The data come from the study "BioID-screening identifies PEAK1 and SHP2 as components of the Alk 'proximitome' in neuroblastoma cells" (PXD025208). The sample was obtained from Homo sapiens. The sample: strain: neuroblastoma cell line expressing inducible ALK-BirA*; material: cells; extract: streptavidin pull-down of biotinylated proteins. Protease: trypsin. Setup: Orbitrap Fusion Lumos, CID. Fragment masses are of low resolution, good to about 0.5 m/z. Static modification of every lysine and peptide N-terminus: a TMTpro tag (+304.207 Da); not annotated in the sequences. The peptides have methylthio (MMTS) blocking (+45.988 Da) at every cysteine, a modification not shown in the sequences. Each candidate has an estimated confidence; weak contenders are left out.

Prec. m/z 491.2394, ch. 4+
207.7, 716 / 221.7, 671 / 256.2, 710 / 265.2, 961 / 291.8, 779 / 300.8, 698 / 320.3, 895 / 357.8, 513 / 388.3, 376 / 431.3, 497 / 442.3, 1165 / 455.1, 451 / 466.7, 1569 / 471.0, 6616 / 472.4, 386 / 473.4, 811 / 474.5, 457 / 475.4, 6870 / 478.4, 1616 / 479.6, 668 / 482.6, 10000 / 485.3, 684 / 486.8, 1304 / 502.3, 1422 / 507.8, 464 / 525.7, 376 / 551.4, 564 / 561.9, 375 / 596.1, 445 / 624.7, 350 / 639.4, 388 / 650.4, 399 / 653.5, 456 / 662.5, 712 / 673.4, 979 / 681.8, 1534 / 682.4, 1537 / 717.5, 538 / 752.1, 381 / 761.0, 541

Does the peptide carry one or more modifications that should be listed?
Yes, oxidation on M5.

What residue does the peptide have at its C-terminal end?
Arginine (R).

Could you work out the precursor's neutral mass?
From (m/z − 1.00728) × 4 we get 1960.928 Da.

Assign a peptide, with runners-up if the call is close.
HSANM[Oxidation]NFSNHNNVR
Chance of being right: 99%

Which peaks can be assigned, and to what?
b2 2+ (265.2), y5 2+ (320.3), y3 (388.3), b1 (442.3), prec-H2O 4+ (486.8), y4 (502.3), y9 2+ (551.4), b7 2+ (561.9), y10 2+ (624.7), y5 (639.4), b9 2+ (662.5), y11 2+ (681.8), y12 2+ (717.5), y13 2+ (761.0)